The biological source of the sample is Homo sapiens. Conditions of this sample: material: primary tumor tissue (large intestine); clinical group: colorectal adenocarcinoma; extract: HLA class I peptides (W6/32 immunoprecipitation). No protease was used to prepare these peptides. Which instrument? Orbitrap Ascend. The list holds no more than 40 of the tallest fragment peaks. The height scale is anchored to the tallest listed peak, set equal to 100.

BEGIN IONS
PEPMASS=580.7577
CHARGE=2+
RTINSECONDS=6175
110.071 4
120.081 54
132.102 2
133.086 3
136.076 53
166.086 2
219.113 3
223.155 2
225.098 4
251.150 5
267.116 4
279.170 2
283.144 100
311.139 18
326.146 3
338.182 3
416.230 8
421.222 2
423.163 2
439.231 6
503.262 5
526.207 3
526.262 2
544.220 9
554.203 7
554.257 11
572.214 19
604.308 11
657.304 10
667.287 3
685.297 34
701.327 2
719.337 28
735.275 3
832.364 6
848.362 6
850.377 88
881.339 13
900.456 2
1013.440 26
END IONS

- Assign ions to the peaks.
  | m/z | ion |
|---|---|
| 283.144 | a(2) |
| 850.377 | y(7) |
| 120.081 | F immonium |
| 136.076 | Y immonium |
| 719.337 | y(6) |
| 1013.440 | y(8) |
| 311.139 | b(2) |
| 604.308 | y(5) |
| 416.230 | y(3) |
| 439.231 | internal-TSHL |
| 832.364 | y(7)-H2O |
| 503.262 | y(4) |
| 251.150 | internal-HL |
| 110.071 | H immonium |
| 225.098 | internal-SH |
| 338.182 | internal-SHL |
| 326.146 | internal-TSH |
| 223.155 | internal-HL-CO |
| 279.170 | y(2) |
| 166.086 | y(1) |
| 701.327 | y(6)-H2O |

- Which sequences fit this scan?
  FYMDTSHLF
Probability: 99%

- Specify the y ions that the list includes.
  y1, y2, y3, y4, y5, y6, y7 and y8.